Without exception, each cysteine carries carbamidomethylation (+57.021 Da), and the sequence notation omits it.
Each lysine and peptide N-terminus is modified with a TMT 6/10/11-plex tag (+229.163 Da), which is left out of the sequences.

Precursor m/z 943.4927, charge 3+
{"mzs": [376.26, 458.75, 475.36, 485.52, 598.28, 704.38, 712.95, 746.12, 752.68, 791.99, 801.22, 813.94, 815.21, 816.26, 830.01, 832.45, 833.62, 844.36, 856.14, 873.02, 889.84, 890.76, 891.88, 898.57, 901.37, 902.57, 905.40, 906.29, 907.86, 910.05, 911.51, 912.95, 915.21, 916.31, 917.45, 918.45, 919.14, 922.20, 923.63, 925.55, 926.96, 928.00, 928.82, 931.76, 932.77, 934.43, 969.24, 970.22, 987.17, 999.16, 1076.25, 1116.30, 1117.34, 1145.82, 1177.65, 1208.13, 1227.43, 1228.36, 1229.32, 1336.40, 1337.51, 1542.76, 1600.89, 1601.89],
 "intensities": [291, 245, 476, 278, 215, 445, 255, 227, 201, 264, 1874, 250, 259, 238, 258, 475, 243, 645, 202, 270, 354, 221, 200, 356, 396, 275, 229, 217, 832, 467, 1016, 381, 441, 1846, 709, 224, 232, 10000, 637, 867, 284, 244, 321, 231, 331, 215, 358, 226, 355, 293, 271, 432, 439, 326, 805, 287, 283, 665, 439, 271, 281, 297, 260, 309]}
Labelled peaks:
376.26 y1+ +K
475.36 y2+ +V
704.38 y4+ +ND
832.45 y5+ +Q
1076.25 y17++
1208.13 y19++ +TY
999.16 b16++
1177.65 b19++ or b9-H2O+
833.62 y5+ iso1
Top candidate: AITYN[Deamidated]AM[Oxidation]LAETSTVFHQNDVK
How sure: speculative, 25%
Could also be: AITYNAM[Oxidation]LAETSTVFHQ[Deamidated]NDVK - speculative, 10%; AITYNAM[Oxidation]LAETSTVFHQN[Deamidated]DVK - speculative, 5%
Too few site-determining ions to place the modification firmly.
Precursor neutral mass: 2827.456 Da

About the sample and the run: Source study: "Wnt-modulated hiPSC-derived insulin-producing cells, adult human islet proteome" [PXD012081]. Source organism: Homo sapiens. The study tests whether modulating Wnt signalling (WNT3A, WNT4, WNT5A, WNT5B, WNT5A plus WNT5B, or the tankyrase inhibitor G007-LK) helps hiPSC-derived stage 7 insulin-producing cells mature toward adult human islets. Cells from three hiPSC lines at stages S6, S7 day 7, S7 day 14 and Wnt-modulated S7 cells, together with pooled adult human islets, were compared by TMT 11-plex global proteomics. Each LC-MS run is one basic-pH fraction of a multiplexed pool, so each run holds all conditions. Sample details: run type: fraction series; material: hiPSC-derived pancreatic endocrine cells and adult pancreatic islets (mixed in TMT pool); extract: basic pH reversed-phase peptide fraction. Enzymatic digestion was performed using trypsin. Instrument: Orbitrap Fusion, CID. The fragment scans are low resolution (about ±0.5 m/z).